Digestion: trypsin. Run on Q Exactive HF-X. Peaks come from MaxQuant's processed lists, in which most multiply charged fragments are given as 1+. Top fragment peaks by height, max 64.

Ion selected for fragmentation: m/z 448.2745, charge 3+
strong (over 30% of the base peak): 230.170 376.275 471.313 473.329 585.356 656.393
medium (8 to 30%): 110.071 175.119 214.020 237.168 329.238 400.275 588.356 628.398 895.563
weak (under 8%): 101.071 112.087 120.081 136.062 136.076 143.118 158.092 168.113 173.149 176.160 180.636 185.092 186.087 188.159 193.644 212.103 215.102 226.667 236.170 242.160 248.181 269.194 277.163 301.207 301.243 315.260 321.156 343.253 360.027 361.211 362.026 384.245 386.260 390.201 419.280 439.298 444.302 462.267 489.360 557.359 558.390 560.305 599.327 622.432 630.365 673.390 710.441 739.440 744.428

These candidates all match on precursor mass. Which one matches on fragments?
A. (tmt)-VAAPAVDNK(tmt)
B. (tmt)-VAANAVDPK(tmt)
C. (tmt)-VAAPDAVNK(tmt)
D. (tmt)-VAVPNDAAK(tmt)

Answer: B ((tmt)-VAANAVDPK(tmt)). How many b and y ions does each candidate match? 4 for A, 9 for B, 4 for C and 4 for D.

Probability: 99%
Labelled peaks:
376.275	y1
473.329	y2
237.168	y2++
588.356	y3
329.238	b1
400.275	b2
471.313	b3
585.356	b4
656.393	b5
301.243	a1
557.359	a4
628.398	a5
158.092	int. AN-CO
186.087	int. AN
215.102	int. VD
230.170	tag ion